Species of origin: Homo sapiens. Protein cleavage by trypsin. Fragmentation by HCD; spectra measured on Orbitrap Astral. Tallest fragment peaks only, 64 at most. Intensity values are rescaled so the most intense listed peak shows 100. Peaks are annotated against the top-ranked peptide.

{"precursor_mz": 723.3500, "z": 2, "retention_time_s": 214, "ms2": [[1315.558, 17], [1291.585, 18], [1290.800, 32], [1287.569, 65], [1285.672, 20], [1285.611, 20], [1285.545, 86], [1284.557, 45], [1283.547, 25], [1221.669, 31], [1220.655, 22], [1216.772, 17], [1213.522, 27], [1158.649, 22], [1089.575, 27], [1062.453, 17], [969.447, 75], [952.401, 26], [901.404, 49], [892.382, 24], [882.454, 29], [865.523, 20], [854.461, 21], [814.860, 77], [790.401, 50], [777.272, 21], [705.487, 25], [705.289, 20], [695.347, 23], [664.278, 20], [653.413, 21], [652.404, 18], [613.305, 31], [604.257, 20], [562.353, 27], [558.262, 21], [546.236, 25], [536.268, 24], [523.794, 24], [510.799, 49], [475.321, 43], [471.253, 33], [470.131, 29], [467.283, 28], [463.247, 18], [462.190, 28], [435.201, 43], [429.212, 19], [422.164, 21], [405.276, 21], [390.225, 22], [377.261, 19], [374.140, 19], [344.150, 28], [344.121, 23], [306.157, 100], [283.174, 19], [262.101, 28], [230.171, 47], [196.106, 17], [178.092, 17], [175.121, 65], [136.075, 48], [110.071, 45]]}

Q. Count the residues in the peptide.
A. Residues: 9.

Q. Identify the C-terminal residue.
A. R, arginine.

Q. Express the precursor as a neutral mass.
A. Evaluating 2 × (m/z − 1.00728) gives 1444.685 Da.

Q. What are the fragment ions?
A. 175.121 (y1), 306.157 (y2), 435.201 (y3), 969.447 (y7), 882.454 (b5), 546.236 (y4-H2O), 952.401 (y7-NH3), 562.353 (a3), 854.461 (a5), 136.075 (imm. Y)

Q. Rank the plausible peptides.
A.
1. (+304.21)-GDLYEEEMR - 98%

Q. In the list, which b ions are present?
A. b5.

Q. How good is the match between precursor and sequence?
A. The expected m/z is 723.3487, making the error +1.8 ppm.